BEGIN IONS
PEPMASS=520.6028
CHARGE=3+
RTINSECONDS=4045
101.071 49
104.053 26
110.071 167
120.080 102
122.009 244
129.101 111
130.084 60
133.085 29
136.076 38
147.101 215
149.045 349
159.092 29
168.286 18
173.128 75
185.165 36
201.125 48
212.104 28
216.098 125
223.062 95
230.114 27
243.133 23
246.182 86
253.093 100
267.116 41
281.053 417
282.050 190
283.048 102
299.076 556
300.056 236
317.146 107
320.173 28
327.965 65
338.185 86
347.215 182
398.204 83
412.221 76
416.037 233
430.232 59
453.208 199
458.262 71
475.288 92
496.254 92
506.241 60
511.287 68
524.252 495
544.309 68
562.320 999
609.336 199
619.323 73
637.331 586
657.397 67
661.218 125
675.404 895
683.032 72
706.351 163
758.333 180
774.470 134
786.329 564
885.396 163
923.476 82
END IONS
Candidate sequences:
1. SLHDALC[Methylthio]VLSQTVK [0.99]
Modifications: methylthio (MMTS) blocking on C7
Precursor mass error: +1.2 ppm
Matched intensity: 62%
Bonds covered: 10 of 13
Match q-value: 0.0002
Measured neutral mass: 1558.787 Da
What each peak is:
246.182: y2
475.288: y4
562.320: y5
675.404: y6
774.470: y7
923.476: y8
201.125: b2
338.185: b3
453.208: b4
524.252: b5
637.331: b6
786.329: b7
885.396: b8
129.101: y1-H2O
130.084: y1-NH3
458.262: y4-NH3
544.309: y5-H2O
657.397: y6-H2O
320.173: b3-H2O
506.241: b5-H2O
619.323: b6-H2O
173.128: a2
496.254: a5
609.336: a6
758.333: a7
212.104: internal QT-H2O
216.098: internal SQ
230.114: internal QT
253.093: internal HD
317.146: internal SQT
430.232: internal LSQT
101.071: immonium Q
110.071: immonium H

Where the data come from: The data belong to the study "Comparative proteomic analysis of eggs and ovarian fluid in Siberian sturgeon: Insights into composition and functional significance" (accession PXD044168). The biological source of the sample is Acipenser baerii. Protease for the digest: trypsin. Spectra were acquired on Orbitrap Exploris 480.